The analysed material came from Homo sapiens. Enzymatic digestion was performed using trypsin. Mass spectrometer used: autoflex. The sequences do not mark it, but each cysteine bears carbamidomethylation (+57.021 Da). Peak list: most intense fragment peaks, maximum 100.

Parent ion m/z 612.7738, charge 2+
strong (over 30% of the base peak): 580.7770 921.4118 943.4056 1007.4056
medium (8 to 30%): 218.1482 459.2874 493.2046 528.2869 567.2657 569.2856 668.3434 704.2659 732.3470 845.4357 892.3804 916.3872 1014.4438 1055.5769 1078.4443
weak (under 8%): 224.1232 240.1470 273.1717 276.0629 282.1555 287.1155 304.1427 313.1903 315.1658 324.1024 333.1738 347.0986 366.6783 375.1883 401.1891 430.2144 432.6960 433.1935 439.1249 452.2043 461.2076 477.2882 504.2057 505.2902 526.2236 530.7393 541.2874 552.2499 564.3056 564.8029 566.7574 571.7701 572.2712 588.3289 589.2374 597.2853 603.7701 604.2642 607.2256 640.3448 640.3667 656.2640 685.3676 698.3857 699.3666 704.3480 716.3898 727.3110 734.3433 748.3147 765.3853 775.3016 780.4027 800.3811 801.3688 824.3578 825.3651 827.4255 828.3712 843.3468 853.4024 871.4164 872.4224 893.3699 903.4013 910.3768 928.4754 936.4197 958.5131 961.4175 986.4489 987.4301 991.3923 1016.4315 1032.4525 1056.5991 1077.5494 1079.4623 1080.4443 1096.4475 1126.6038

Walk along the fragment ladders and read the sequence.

The precursor has m/z 612.7738 and charge 2+, which gives a neutral mass of 1223.533 Da.

y ions in order from the C-terminus, measured from water plus a proton (19.018):
y2 218.1482: +199.1304 = a gap that may be A + K (this step gives no order)
y3 333.1738: +115.0256 = D
y4 493.2046: +160.0308 = C(+57.02)
y5 656.2640: +163.0594 = Y
y6 727.3110: +71.0470 = A
y7 824.3578: +97.0468 = P
y8 921.4118: +97.0540 = P
Remaining mass between the last y ion and MH+: 303.13 = a gap that may be M(+15.99) + R (this step gives no order)

b ions, from the N-terminus, starting at a proton (1.007):
b2 304.1427: +303.1354 = a gap that may be M(+15.99) + R (this step gives no order)
b3 401.1891: +97.0464 = P
b5 569.2856: +168.0965 = a gap that may be A + P (this step gives no order)
b6 732.3470: +163.0614 = Y
b7 892.3804: +160.0334 = C(+57.02)
b8 1007.4056: +115.0252 = D
b9 1078.4443: +71.0387 = A
Final b -> MH+ less water: 128.09 = K

Putting the steps together: [gap 303.1354]PPAYCDAK. This is not a full sequence.

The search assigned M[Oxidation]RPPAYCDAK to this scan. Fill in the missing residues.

303.1354 Da is M[Oxidation]R, whose residues add up to 303.137.
Whole peptide: calculated 1223.543 Da, measured 1223.533.

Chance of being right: 99%
What each peak is: 218.1482 (y2), 240.1470 (b2-CH4SO), 287.1155 (b2-NH3), 304.1427 (b2), 315.1658 (y3-H2O), 333.1738 (y3), 347.0986 (internal CDA), 366.6783 (b6++), 401.1891 (b3), 439.1249 (internal YCD), 452.2043 (y8-H2O++), 461.2076 (y8++), 493.2046 (y4), 504.2057 (b8++), 505.2902 (b5-CH4SO), 530.7393 (y9-NH3++), 541.2874 (a5), 552.2499 (b5-NH3), 569.2856 (b5), 580.7770 (parent-CH4SO++), 589.2374 (internal PPAYC), 603.7701 (parent-H2O++), 604.2642 (parent-NH3++), 656.2640 (y5), 704.2659 (internal PPAYCD), 704.3480 (a6), 727.3110 (y6), 732.3470 (b6), 824.3578 (y7), 892.3804 (b7), 903.4013 (y8-H2O), 921.4118 (y8), 943.4056 (b8-CH4SO), 1007.4056 (b8), 1014.4438 (b9-CH4SO), 1078.4443 (b9)